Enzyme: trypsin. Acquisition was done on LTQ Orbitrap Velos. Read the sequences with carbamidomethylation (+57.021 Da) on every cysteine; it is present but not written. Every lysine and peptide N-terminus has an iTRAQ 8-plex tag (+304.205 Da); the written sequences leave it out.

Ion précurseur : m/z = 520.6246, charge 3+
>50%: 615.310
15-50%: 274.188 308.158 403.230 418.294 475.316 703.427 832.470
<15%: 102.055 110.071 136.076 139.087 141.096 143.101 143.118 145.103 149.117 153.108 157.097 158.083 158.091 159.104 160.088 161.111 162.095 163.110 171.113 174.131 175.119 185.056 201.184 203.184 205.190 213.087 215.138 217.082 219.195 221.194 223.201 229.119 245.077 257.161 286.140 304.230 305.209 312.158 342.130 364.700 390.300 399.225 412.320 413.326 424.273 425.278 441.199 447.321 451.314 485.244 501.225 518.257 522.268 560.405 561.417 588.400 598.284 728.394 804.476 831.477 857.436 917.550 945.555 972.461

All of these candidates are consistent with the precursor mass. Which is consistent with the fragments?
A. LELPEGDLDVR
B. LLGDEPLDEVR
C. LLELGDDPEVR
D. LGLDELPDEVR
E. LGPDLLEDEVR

D fits best. b and y ions that find a matching peak: 3 for A, 12 for B, 7 for C, 16 for D and 6 for E.

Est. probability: 99%
Ions assigned: y1+ = 175.119, y2+ = 274.188, y3+ = 403.230, y4+ = 518.257, y5+ = 615.310, y5++ = 308.158, y6+ = 728.394, y6++ = 364.700, y7+ = 857.436, y8+ = 972.461, b1+ = 418.294, b2+ = 475.316, b3+ = 588.400, b4+ = 703.427, b5+ = 832.470, b6+ = 945.555, y1-NH3+ = 158.091, y2-NH3+ = 257.161, y4-NH3+ = 501.225, y5-NH3+ = 598.284, a1+ = 390.300, a2+ = 447.321, a3+ = 560.405, a5+ = 804.476, int GL-CO = 143.118, int GL = 171.113, int PD = 213.087, int DE-CO = 217.082, int LD = 229.119, int DE = 245.077, int GLD = 286.140, int PDE = 342.130, int PDEV = 441.199, imm. E = 102.055